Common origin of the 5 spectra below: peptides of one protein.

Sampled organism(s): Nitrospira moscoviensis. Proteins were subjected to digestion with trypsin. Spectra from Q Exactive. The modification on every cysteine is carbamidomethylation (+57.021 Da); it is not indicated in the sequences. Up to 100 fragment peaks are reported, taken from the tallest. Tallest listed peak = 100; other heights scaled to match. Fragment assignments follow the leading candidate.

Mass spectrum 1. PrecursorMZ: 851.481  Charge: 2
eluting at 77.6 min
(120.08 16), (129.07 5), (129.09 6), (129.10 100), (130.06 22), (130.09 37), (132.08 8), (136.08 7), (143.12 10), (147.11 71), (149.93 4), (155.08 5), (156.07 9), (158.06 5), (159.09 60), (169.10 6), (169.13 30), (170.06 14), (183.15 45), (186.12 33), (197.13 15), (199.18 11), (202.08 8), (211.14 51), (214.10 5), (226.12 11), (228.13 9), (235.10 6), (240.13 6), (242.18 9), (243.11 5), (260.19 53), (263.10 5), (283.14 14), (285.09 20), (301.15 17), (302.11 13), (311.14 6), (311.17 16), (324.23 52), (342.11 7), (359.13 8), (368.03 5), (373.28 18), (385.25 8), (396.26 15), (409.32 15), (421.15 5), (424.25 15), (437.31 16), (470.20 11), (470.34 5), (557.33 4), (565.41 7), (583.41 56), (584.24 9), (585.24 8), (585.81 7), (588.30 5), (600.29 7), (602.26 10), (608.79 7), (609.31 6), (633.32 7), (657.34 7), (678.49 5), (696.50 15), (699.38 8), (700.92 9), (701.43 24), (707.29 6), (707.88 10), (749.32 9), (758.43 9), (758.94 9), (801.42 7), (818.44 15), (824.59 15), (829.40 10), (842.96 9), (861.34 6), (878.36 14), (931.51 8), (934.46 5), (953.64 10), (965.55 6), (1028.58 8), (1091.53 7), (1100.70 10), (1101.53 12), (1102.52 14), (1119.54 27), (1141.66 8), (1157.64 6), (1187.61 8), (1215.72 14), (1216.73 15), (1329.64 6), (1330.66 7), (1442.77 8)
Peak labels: 147.11 y1 +K; 260.19 y2 +I; 373.28 y3 +L; 583.41 y5 +PL; 696.50 y6 +L; 824.59 y7 +K; 953.64 y8 +E; 1100.70 y9 +F; 1215.72 y10 +D; 700.92 y12++ +GK; 758.43 y13++ +D; 302.11 b2 +WD; 359.13 b3 +G; 602.26 b5 +KD; 749.32 b6 +F; 878.36 b7 +E; 1119.54 b9 +KL; 608.79 b10++ +P; 1442.77 b12 +LL; 129.10 y1-H2O; 130.09 y1-NH3; 242.18 y2-H2O; 470.20 b4-NH3; 584.24 b5-H2O; 861.34 b7-NH3; 1101.53 b9-H2O; 1102.52 b9-NH3; 600.29 b10-NH3++; 842.96 prec-NH3++; 301.15 int(DGK); 324.23 int(LPL); 437.31 int(LPLL); 120.08 immonium F; 159.09 immonium W; 758.94 y13++ M+1; 1216.73 y10 M+1
Sequences that fit: {"WDGKDFEKLPLLIK": 0.99}

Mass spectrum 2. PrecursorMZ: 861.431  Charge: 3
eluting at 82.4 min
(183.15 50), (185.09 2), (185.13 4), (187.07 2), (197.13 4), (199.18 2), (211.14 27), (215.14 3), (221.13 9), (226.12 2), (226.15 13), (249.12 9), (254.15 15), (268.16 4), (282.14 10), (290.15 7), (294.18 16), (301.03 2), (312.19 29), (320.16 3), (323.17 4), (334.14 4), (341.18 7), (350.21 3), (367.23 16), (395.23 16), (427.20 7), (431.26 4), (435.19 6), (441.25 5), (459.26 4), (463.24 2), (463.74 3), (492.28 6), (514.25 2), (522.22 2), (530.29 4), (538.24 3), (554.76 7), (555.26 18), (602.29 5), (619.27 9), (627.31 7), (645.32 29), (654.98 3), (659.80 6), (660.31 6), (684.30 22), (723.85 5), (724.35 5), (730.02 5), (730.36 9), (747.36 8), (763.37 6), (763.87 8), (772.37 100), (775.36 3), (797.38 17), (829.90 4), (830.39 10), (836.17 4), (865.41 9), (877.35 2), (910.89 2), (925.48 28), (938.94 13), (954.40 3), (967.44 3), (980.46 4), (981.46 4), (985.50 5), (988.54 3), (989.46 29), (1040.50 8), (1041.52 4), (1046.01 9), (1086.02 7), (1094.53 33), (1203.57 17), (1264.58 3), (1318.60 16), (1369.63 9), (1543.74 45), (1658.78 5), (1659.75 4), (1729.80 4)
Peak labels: 290.15 y2 +DR; 427.20 y3 +H; 555.26 y4 +Q; 684.30 y5 +E; 797.38 y6 +I; 925.48 y7 +K; 463.24 y7++; 1040.50 y8 +D; 1203.57 y9 +Y; 602.29 y9++; 1318.60 y10 +D; 659.80 y10++; 723.85 y11++ +K; 1543.74 y12 +P; 772.37 y12++; 1658.78 y13 +D; 829.90 y13++; 1729.80 y14 +A; 865.41 y14++; 938.94 y15++ +F; 989.46 y16++ +T; 1046.01 y17++ +L; 1094.53 y18++ +P; 282.14 b3 +[-17.0265]-QGI; 395.23 b4 +L; 492.28 b5 +P; 538.24 y4-NH3; 334.14 y5-NH3++; 763.87 y12-NH3++; 980.46 y16-H2O++; 1086.02 y18-NH3++; 763.37 b14-NH3++; 254.15 a3; 367.23 a4; 183.15 int(LP-CO); 187.07 int(AD); 197.13 int(LT-H2O); 211.14 int(LP); 215.14 int(LT); 221.13 int(TF-CO); 226.15 int(PK); 249.12 int(TF); 294.18 int(PLT-H2O); 312.19 int(PLT); 320.16 int(TFA); 341.18 int(DPK); 435.19 int(TFAD); 459.26 int(PLTF); 522.22 int(KDYD); 530.29 int(PLTFA); 619.27 int(PKDYD); 645.32 int(PLTFAD); 747.36 int(PKDYDK); 463.74 y7++ M+1; 724.35 y11++ M+1
Sequences that fit: {"[-17.0265]-QGILPLTFADPKDYDKIEQHDR": 0.99}

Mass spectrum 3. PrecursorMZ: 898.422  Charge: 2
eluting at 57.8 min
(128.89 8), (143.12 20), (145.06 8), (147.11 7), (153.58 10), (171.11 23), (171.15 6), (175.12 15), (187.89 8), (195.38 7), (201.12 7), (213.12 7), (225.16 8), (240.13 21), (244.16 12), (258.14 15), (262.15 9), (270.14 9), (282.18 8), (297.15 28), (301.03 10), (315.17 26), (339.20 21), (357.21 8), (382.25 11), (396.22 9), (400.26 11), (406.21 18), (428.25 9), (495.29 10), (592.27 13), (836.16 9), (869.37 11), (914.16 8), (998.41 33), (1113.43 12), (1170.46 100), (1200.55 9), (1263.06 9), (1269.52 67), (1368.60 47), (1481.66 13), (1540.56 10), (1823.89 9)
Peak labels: 175.12 y1 +R; 262.15 y2 +S; 406.21 y4 +GS; 592.27 y6 +GE; 869.37 y8 +NY; 998.41 y9 +E; 1113.43 y10 +D; 1170.46 y11 +G; 1269.52 y12 +V; 1368.60 y13 +V; 1481.66 y14 +I; 171.11 b2 +GI; 315.17 b4 +GS; 428.25 b5 +I; 297.15 b4-H2O; 143.12 a2; 400.26 a5; 145.06 int(GS); 201.12 int(SI); 240.13 int(IGS-H2O); 258.14 int(IGS); 357.21 int(GSIV)
Sequences that fit: {"GIGSIVVGDENYGEGSSR": 0.95}

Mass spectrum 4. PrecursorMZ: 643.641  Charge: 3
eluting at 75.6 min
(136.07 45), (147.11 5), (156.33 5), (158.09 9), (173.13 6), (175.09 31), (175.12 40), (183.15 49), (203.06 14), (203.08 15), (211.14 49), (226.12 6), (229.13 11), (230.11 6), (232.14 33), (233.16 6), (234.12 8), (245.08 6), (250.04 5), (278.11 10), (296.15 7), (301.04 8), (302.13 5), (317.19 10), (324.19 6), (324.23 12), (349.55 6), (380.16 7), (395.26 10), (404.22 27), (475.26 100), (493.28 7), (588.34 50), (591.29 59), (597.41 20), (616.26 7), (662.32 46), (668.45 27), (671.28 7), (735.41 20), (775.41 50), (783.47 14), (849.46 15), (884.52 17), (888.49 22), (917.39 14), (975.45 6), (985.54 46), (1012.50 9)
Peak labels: 175.12 y1 +R; 317.19 y3 +AA; 404.22 y4 +S; 475.26 y5 +A; 588.34 y6 +L; 735.41 y7 +F; 849.46 y8 +N; 1012.50 y9 +Y; 203.08 b2 +AM; 917.39 b8; 671.28 b11++ +YNF; 158.09 y1-NH3; 229.13 y2-NH3; 175.09 a2; 230.11 int(ASA); 245.08 int(DE); 278.11 int(YN); 136.07 immonium Y
Sequences that fit: {"AMDENKEVYNFLASAAR": 0.99}
Apparently also in the isolation window: SDVPLLAPFDGR [z=2] - 203.06 b2; 232.14 y2; 302.13 b3; 591.29 y5; 662.32 y6; 775.41 y7; 888.49 y8; 985.54 y9

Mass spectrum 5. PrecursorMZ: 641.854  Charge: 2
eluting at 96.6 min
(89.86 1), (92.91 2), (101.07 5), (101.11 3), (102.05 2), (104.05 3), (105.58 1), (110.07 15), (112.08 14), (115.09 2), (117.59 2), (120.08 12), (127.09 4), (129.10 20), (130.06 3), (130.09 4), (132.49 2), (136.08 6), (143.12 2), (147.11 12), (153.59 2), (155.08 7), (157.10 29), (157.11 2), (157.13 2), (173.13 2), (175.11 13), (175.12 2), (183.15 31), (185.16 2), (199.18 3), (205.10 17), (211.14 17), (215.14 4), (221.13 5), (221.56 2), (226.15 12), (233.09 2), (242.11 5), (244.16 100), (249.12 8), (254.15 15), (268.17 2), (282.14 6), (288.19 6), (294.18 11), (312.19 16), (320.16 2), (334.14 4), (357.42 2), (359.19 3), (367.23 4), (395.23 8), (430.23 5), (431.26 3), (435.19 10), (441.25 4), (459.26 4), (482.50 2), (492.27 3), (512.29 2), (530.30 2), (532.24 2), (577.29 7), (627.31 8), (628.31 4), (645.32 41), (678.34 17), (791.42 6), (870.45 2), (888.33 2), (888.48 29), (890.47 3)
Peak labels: 147.11 y1 +K; 244.16 y2 +P; 359.19 y3 +D; 430.23 y4 +A; 577.29 y5 +F; 678.34 y6 +T; 791.42 y7 +L; 888.48 y8 +P; 282.14 b3 +[-17.0265]-QGI; 395.23 b4 +L; 492.27 b5 +P; 129.10 y1-H2O; 130.09 y1-NH3; 226.15 y2-H2O; 254.15 a3; 367.23 a4; 294.18 int(PLT-H2O); 312.19 int(PLT); 320.16 int(TFA); 334.14 int(FAD); 435.19 int(TFAD); 459.26 int(PLTF); 645.32 int(PLTFAD); 101.07 immonium Q; 101.11 immonium K; 120.08 immonium F
Sequences that fit: {"[-17.0265]-QGILPLTFADPK": 0.99}

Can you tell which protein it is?
Aconitate hydratase A (acnA, A0A0K2G845).

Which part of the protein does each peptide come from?
AMDENKEVYNFLASAAR (108-124), WDGKDFEKLPLLIK (545-558), GIGSIVVGDENYGEGSSR (626-643), QGILPLTFADPK (674-685), QGILPLTFADPKDYDKIEQHDR (674-695).

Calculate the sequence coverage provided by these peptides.
Coverage by residue: 71 of 748 (9%).